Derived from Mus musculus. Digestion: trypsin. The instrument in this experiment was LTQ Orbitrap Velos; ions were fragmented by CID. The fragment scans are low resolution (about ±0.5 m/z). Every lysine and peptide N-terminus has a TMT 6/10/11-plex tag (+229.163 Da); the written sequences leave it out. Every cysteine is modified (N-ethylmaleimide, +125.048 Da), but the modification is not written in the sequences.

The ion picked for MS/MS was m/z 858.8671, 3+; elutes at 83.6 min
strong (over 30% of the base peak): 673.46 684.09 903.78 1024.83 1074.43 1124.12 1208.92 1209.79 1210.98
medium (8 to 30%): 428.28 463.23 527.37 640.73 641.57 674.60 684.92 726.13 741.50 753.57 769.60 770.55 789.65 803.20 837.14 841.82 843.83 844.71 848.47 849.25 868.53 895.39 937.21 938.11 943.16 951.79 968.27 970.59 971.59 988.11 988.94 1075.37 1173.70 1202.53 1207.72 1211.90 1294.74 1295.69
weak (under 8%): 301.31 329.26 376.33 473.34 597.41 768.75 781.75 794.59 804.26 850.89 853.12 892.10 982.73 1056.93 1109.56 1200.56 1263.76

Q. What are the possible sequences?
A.
#1 VVVLEVQQRPQVPSIPISK 99%

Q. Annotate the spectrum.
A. a1 (301.31) | b1 (329.26) | y1 (376.33) | b2 (428.28) | y2 (463.23) | b3 (527.37) | y4 (673.46) | y4+i (674.60) | y11^2 (726.13) | a5 (741.50) | b11^2 (753.57) | b12^2 (803.20) | precursor-H2O^3 (853.12) | b6 (868.53) | y14^2 (903.78) | b15^2 (951.79) | y15^2 (968.27) | y7 (970.59) | y7+i (971.59) | y16^2 (1024.83) | b17^2 (1056.93) | y17^2 (1074.43) | y18^2 (1124.12) | b9-NH3 (1263.76) | y10 (1294.74) | y10+i (1295.69)